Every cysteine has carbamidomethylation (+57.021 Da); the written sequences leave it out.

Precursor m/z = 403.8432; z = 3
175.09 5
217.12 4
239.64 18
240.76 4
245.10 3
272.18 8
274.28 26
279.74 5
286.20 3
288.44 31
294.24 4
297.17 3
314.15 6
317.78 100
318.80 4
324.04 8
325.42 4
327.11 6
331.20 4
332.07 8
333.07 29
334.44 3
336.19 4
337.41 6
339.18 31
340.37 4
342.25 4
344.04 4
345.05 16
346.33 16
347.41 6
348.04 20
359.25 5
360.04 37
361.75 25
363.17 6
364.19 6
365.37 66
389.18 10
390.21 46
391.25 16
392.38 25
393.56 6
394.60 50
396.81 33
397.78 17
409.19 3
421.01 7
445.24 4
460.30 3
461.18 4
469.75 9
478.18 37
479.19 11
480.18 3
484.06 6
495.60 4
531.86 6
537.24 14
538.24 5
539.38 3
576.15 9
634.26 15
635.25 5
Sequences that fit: {"DRHS(ph)PFSQR": 0.99}
Formula: C47H73N18O18P; Monoisotopic mass: 1208.5088 Da; Error: -0.8 ppm; Matched intensity: 43%; Bond coverage: 6 of 8; Measured neutral mass: 1208.508 Da; Residues the ladder does not order: D1-R2, S7-Q8
Peak labels:
y1 175.09
b4-H3PO4 2+ 239.64
b2 272.18
b6 3+ 274.28
b4 2+ or b5-H3PO4 2+ 288.44
y5 2+ 317.78
b6-H3PO4 2+ 361.75
y3 390.21
y3 M+1 391.25
b3 409.19
y7 2+ 469.75
b4-H3PO4 478.18
b4-H3PO4 M+1 479.19
y4 537.24
y4 M+1 538.24
b4 576.15
y5 634.26
y5 M+1 635.25

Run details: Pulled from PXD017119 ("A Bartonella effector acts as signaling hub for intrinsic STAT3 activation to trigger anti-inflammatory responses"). The sample material stems from Mus musculus. Experimental condition: strain: JAWS II; extract: TiO2 phosphopeptide enrichment. These spectra were measured on LTQ Orbitrap Elite. The fragment scans are low resolution (about ±0.5 m/z).